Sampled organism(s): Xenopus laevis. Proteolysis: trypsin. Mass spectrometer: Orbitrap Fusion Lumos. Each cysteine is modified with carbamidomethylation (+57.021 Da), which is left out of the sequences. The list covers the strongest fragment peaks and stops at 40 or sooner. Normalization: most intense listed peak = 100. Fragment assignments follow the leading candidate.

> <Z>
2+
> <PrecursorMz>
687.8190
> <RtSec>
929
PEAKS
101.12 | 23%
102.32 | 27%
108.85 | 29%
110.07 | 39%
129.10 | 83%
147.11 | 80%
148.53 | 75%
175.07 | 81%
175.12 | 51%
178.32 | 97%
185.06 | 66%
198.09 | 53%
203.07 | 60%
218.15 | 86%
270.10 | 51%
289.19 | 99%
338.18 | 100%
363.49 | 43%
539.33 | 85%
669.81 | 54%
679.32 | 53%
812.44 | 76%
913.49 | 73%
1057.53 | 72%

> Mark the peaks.
147.11 [y1 +K], 218.15 [y2 +A], 289.19 [y3 +A], 539.33 [y5 +HL], 812.44 [y7 +CL], 913.49 [y8 +T], 1057.53 [y10 +GS], 203.07 [b2 +DS], 129.10 [y1-H2O], 185.06 [b2-H2O], 175.07 [a2], 679.32 [p-NH3 2+], 110.07 [imm(H)]

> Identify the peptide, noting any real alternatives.
DSDGSTCLHLAAK [secure, 99%]

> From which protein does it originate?
Histone-lysine N-methyltransferase EHMT1 isoform X1 (ehmt1.L, A0A8J0TFV3), residues 873 to 885.

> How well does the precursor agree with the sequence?
The deviation from the calculated m/z of 687.8195 is -0.8 ppm.

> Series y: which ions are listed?
y1, y2, y3, y5, y7, y8 and y10.